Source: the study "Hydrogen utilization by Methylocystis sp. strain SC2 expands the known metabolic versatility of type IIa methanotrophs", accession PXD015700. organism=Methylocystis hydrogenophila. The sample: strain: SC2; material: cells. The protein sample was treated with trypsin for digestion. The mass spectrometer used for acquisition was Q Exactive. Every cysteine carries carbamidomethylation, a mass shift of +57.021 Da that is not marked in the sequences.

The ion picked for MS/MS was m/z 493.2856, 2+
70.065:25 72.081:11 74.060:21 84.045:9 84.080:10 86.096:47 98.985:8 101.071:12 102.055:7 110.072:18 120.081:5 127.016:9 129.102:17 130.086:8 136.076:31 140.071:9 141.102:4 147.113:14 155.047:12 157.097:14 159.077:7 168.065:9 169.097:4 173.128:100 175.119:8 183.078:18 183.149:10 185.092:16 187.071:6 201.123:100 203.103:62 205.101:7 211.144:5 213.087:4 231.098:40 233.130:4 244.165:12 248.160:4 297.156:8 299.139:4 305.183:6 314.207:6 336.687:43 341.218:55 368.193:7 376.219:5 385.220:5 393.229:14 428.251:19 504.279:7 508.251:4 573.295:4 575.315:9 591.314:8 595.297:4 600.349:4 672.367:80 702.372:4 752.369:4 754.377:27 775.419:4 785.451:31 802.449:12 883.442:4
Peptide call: TVLPAQASAK (0.99)
Chemical formula: C43H76N12O14
Precursor mass error: -3.8 ppm
Intensity explained: 57%
Bonds covered: 7 of 9
Peak assignments: 70.065 -> immonium P, 72.081 -> immonium V, 74.060 -> a1, 84.045 -> immonium Q-NH3, 84.080 -> immonium K-NH3, 86.096 -> immonium L/I, 101.071 -> immonium Q, 129.102 -> y1-H2O, 130.086 -> y1-NH3, 141.102 -> int(PA-CO), 147.113 -> y1, 159.077 -> int(AS), 169.097 -> int(PA), 173.128 -> a2, 183.149 -> int(LP-CO), 201.123 -> b2, 211.144 -> int(LP), 297.156 -> int(PAQ), 305.183 -> y3, 314.207 -> b3, 336.687 -> y7++, 368.193 -> int(PAQA), 376.219 -> y4, 393.229 -> y8++, 504.279 -> y5, 575.315 -> y6, 672.367 -> y7, 785.451 -> y8